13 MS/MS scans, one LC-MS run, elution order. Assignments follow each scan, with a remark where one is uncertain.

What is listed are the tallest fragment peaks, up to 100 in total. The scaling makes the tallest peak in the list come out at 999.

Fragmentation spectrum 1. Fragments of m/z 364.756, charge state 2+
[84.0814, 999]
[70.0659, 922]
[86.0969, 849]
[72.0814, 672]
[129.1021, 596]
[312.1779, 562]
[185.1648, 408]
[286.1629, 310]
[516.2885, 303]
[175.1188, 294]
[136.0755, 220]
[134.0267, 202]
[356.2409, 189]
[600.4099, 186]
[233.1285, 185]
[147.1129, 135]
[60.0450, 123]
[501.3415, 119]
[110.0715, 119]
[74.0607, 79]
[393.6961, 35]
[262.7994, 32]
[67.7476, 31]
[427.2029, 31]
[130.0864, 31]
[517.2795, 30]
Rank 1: KVAGILK, probability 55%; or KVAGLLK, probability 10%; or KVAALVK, probability 5%
Annotation, taking the likeliest candidate: y1 = 147.1129, y5 = 501.3415, y6 = 600.4099, y1-H2O = 129.1021, y1-NH3 = 130.0864, precursor-NH3++ = 356.2409, imm. V = 72.0814, imm. K-NH3 = 84.0814, imm. L/I = 86.0969

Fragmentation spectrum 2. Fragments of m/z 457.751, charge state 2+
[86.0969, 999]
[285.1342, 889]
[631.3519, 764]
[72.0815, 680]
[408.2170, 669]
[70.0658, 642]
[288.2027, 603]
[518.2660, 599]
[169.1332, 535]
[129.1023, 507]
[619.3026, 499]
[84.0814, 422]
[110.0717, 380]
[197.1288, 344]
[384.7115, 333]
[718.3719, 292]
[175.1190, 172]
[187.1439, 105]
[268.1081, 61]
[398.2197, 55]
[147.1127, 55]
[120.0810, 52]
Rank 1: VPVSEDIR, probability 95%
Protein match: Hydratase/decarboxylase (PP_2652, Q88JJ7) | Position in protein: 122-129 | Species: Pseudomonas putida | Residues the ladder does not order: S4-D6
Annotation: y1 = 175.1190, y2 = 288.2027, y5 = 619.3026, y6 = 718.3719, y7++ = 408.2170, b2 = 197.1288, a2 = 169.1332, imm. P = 70.0658, imm. V = 72.0815, imm. L/I = 86.0969

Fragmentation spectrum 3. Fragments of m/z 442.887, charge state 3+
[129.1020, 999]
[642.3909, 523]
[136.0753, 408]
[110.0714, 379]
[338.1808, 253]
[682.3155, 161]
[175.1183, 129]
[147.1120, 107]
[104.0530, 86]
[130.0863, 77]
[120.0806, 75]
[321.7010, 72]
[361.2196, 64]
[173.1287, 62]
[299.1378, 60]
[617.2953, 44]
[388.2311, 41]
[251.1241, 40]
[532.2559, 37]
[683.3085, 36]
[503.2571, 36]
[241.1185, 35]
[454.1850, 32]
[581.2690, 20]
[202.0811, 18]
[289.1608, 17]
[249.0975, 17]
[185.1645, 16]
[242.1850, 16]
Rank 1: not identified

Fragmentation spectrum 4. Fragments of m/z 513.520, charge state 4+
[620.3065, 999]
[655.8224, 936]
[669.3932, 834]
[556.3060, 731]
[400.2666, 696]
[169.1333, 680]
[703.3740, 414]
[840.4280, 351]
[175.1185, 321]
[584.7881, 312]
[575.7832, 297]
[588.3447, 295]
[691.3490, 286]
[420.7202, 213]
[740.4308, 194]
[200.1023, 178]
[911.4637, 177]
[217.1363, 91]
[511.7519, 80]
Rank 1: no reliable match

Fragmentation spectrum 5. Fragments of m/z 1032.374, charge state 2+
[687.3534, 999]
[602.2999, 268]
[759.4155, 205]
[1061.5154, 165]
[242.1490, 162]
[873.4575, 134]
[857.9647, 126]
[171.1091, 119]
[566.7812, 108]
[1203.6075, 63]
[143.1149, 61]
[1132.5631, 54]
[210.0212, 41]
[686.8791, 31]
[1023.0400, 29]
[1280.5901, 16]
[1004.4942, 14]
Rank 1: none found

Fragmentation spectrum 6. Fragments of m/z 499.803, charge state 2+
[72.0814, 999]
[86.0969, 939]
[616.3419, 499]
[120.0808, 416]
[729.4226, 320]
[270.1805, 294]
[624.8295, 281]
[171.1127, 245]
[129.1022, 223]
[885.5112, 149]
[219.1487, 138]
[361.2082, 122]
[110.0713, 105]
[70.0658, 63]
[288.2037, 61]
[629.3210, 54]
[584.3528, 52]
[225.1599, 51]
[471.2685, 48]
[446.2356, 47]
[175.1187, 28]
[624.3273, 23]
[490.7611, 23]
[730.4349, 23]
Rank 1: IGVLGLNGAGK, probability 95%
Protein match: Energy-dependent translational throttle protein EttA (ettA, Q88Q24) | Position in protein: 35-45 | Species: Pseudomonas putida | Residues the ladder does not order: G5-L6, N7-K11
Annotation: y5 = 446.2356, y7 = 616.3419, y8 = 729.4226, y10 = 885.5112, b2 = 171.1127, b3 = 270.1805, y1-H2O = 129.1022, imm. V = 72.0814, imm. L/I = 86.0969

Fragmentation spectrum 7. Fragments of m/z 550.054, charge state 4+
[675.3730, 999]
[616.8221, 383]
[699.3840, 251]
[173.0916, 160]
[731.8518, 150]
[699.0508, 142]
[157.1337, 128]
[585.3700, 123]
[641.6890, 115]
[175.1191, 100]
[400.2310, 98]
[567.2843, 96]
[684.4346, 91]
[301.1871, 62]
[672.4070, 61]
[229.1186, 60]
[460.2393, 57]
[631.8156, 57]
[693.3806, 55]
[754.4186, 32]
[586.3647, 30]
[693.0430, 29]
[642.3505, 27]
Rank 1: no confident match

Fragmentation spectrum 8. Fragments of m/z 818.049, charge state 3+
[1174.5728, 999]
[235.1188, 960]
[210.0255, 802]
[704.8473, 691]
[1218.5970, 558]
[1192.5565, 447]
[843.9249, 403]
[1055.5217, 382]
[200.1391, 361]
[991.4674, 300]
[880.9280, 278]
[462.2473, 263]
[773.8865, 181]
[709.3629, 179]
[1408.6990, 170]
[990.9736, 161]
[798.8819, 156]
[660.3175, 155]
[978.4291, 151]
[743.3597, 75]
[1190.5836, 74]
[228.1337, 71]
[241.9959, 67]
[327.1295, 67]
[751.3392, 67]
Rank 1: GAVDEGYFQYQGSLNHGASPQAR, probability 60%
Annotation: y14++ = 743.3597, y16++ = 880.9280, y18++ = 990.9736, b3 = 228.1337, y15-NH3++ = 798.8819, a3 = 200.1391, y18++ M+1 = 991.4674

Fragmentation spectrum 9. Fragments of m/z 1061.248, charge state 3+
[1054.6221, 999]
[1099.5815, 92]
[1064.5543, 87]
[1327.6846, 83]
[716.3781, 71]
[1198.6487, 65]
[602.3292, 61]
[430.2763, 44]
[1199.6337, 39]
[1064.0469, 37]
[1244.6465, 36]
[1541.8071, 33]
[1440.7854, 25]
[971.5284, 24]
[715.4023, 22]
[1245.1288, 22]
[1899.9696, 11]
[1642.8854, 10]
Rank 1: unknown

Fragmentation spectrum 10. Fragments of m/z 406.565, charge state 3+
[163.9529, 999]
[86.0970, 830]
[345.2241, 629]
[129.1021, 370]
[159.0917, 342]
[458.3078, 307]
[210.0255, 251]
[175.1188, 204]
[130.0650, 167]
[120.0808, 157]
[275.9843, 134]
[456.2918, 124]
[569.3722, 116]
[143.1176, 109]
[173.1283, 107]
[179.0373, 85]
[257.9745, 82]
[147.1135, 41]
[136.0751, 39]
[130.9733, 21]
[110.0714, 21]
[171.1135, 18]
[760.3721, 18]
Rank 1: unidentified

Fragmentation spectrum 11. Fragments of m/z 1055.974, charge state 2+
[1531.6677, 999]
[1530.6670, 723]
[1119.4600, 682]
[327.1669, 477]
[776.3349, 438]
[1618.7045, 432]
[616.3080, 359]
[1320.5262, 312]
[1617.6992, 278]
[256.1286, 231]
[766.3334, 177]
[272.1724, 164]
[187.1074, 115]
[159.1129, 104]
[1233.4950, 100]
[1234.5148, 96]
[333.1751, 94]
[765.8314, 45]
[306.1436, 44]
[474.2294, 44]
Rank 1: no peptide assigned
Seems to contain ions of: SVSAFSPISNPMDC(+57.02)PWGEK, 2+, precursor 1054.97. Ions: b2 = 187.1074, y3 = 333.1751, y5 = 616.3080, y6 = 776.3349, y9 = 1119.4600, y10 = 1233.4950, y11 = 1320.5262, y13 = 1530.6670, y14 = 1617.6992

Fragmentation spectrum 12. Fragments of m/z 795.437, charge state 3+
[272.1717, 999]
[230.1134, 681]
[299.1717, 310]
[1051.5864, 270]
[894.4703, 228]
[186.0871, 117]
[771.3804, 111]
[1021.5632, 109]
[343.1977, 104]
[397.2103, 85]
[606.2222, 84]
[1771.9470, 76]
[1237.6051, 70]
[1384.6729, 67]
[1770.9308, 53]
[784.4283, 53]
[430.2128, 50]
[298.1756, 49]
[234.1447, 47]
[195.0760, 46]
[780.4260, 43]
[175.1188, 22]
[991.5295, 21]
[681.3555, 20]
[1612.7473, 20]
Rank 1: TQLPSLIYGFNVPGLPTAKDPR, probability 90%
Protein match: Processin peptidase (PP_5112, Q88CR8) | Position in protein: 265-286 | Species: Pseudomonas putida | Residues the ladder does not order: T1-Q2, P4-V12, P13-L15, P16-D20
Annotation: y1 = 175.1188, y2 = 272.1717, y7 = 784.4283, y10 = 1051.5864, y19++ = 1021.5632, b2 = 230.1134, b3 = 343.1977, internal-LPS = 298.1756

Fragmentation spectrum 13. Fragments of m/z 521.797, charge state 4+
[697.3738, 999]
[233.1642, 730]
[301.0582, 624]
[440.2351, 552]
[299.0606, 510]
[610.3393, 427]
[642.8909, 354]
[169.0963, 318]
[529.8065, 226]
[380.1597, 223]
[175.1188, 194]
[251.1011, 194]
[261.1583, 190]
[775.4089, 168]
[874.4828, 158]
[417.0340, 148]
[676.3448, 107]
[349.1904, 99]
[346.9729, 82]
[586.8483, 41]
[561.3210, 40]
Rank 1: FLVLSHTLLSYLSGLGAHR, probability 90%
Protein match: Uncharacterized protein (PP_4954, Q88D73) | Position in protein: 616-634 | Species: Pseudomonas putida | Residues the ladder does not order: F1-L2, V3-L12, G14-L15, G16-H18
Annotation: y1 = 175.1188, y4 = 440.2351, y6 = 610.3393, y7 = 697.3738, y7++ = 349.1904, b2 = 261.1583, a2 = 233.1642, internal-SY = 251.1011

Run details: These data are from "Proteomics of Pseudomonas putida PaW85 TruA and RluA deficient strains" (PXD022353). The sample is from Pseudomonas putida KT2440. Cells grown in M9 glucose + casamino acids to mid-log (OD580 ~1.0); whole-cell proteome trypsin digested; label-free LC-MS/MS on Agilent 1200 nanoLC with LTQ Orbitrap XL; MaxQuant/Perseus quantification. Sample conditions: strain: PaW85 (KT2440 isogenic); material: whole cells; genotype: truA deletion; medium: M9 glucose + casamino acids; time: mid-log phase. The protease used was trypsin. Spectra from LTQ Orbitrap XL.